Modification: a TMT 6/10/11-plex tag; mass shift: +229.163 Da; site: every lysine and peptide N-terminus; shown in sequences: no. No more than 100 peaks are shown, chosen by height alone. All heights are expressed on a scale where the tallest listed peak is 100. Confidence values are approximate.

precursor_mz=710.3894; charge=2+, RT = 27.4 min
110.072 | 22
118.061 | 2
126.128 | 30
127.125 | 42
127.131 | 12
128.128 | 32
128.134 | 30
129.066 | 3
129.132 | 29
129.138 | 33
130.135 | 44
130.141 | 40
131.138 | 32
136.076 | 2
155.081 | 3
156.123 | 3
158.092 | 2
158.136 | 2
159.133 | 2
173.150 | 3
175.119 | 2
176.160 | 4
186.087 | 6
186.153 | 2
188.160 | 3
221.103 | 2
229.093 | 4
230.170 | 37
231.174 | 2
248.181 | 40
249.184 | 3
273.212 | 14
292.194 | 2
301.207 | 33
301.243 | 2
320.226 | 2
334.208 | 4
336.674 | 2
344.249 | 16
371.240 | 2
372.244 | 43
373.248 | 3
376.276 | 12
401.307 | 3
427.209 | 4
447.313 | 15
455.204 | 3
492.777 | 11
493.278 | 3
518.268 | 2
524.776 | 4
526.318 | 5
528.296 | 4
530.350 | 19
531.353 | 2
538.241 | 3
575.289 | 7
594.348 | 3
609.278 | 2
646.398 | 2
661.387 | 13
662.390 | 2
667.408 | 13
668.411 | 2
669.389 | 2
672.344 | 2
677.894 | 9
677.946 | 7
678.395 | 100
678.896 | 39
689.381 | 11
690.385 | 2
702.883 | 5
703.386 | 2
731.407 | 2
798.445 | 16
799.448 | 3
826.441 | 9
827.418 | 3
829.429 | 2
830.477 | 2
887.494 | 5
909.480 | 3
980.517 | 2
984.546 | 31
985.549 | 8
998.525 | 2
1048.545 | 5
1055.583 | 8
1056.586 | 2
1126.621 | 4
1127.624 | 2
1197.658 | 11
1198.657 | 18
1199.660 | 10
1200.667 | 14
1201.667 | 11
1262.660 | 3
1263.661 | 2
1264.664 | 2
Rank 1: AAPGYHM[Oxidation]AK
Probability: 0.99
Other possibilities: none found
Modified residues: oxidation on M7
Monoisotopic mass: 1418.7746 Da
Explained intensity: 78%
Cleavages seen: 7 of 8
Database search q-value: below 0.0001
Order taken from the database: P3-G4
Fragment assignments:
immonium H: 110.072
reporter: 126.128
reporter: 127.125
reporter: 127.131
reporter: 128.128
reporter: 128.134
reporter: 129.132
reporter: 129.138
reporter: 130.135
reporter: 130.141
reporter: 131.138
immonium Y: 136.076
cleaved tag: 230.170
cleaved tag isotope: 231.174
a1+: 273.212
b1+: 301.207
a2+: 344.249
b2+: 372.244
b2+ isotope: 373.248
y1+: 376.276
y2+: 447.313
int. PGYH: 455.204
y7-CH4SO++: 492.777
y7-CH4SO++ isotope: 493.278
y7++: 524.776
b4+: 526.318
y3-CH4SO+: 530.350
y3-CH4SO+ isotope: 531.353
y3+: 594.348
a5+: 661.387
a5+ isotope: 662.390
y4-CH4SO+: 667.408
y4-CH4SO+ isotope: 668.411
prec-CH4SO++: 678.395
prec-CH4SO++ isotope: 678.896
b5+: 689.381
b5+ isotope: 690.385
y4+: 731.407
a6+: 798.445
a6+ isotope: 799.448
b6+: 826.441
y5-CH4SO+: 830.477
y6-CH4SO+: 887.494
b7-CH4SO+: 909.480
b8-CH4SO+: 980.517
y7-CH4SO+: 984.546
y7-CH4SO+ isotope: 985.549
y7+: 1048.545
y8-CH4SO+: 1055.583
y8-CH4SO+ isotope: 1056.586

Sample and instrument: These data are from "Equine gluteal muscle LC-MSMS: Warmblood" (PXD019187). This sample is of Equus caballus origin. Sample details: strain: Warmblood; material: gluteus medius muscle; mixed groups: myofibrillar myopathy and control horses in one TMT10 set; extract: RIPA buffer protein extract, tryptic peptides. Proteolysis was carried out with trypsin. Instrument of acquisition: Q Exactive HF.